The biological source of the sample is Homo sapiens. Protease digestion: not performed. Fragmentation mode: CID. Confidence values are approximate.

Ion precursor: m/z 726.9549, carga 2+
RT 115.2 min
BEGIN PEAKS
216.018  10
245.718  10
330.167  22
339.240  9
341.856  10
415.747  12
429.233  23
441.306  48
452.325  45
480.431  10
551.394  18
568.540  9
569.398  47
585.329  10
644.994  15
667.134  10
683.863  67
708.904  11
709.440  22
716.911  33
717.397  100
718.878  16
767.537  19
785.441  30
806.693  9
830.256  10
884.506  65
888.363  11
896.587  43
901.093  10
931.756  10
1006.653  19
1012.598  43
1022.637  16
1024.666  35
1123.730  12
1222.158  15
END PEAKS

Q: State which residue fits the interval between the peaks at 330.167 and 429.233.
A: Subtraction gives 99.066, which matches the residue mass of valine (V) (99.068).

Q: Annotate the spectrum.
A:
441.31,y4
569.40,y5 +K
767.54,y7 +VV
896.59,y8 +E
1024.67,y9 +K
1123.73,y10 +V
330.17,b3 +SIE
429.23,b4 +V
785.44,b7 +KEV
884.51,b8 +V
1012.60,b9 +K
1006.65,y9-H2O
339.24,int KPL
452.33,int KPLL

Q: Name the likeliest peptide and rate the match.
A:
- SIEVKEVVKPLLV (99%)

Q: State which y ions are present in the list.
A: y4, y5, y7, y8, y9 and y10.